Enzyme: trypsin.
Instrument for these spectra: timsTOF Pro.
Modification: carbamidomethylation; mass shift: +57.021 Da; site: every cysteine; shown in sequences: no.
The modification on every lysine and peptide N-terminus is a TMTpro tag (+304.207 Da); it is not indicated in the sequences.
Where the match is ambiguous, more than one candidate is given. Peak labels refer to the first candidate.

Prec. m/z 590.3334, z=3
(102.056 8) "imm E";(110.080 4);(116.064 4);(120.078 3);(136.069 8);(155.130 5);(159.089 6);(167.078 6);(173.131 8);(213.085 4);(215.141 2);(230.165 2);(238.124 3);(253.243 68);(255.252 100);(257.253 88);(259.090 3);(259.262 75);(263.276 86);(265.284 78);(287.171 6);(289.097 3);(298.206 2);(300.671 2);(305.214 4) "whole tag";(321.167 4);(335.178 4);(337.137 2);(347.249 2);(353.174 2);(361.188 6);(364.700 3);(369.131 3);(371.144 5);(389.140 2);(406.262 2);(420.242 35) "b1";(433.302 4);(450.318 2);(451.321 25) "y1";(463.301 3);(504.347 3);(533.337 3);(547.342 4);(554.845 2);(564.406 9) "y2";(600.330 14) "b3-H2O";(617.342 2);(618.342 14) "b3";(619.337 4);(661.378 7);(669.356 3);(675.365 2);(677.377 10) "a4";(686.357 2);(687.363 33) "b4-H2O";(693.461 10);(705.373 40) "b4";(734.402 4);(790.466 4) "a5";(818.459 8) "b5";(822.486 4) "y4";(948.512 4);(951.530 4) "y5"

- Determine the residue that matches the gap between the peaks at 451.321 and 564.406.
  It works out to 113.085, which fits leucine or isoleucine (L/I) (residue mass 113.084).

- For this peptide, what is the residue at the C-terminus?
  Lysine [K].

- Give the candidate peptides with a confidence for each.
  - DPTSLEEEIK: 99%

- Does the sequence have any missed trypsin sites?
  Missed sites: 0.

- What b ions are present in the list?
  b1, b3, b4 and b5.

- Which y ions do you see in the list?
  y1, y2, y4 and y5.